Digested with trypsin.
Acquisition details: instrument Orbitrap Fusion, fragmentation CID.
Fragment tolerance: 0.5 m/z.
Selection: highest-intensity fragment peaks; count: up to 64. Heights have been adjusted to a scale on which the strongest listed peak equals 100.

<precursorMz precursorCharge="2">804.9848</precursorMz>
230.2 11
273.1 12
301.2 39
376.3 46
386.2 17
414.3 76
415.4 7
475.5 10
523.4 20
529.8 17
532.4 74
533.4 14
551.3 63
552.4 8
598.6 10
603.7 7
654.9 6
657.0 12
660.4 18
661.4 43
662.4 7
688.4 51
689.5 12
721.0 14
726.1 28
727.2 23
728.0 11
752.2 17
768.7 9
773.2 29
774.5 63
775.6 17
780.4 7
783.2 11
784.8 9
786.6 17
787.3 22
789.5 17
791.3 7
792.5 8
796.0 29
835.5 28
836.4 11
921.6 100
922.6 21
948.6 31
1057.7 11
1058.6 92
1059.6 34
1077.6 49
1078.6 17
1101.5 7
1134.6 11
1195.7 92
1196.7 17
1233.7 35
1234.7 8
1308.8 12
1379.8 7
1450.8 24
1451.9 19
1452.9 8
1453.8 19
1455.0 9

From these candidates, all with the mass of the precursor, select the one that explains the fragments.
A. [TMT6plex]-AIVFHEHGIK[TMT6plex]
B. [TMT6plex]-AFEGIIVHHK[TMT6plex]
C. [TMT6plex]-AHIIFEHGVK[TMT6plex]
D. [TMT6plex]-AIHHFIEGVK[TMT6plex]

Pick D, [TMT6plex]-AIHHFIEGVK[TMT6plex].

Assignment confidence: almost certain, 99%
Labelled peaks:
y1: 376.3
y3: 532.4
y4: 661.4
y5: 774.5
y6: 921.6
y7: 1058.6
y7 2+: 529.8
y8: 1195.7
y8 2+: 598.6
y9: 1308.8
y9 2+: 654.9
b1: 301.2
b2: 414.3
b3: 551.3
b4: 688.4
b5: 835.5
b6: 948.6
b7: 1077.6
b8: 1134.6
b9: 1233.7
a1: 273.1
a2: 386.2
a3: 523.4
a4: 660.4
prec-H2O 2+: 796.0
b2 isotope: 415.4
b3 isotope: 552.4
y4 isotope: 662.4
b4 isotope: 689.5
y5 isotope: 775.6
b5 isotope: 836.4
y6 isotope: 922.6
y7 isotope: 1059.6
b7 isotope: 1078.6
y8 isotope: 1196.7
b9 isotope: 1234.7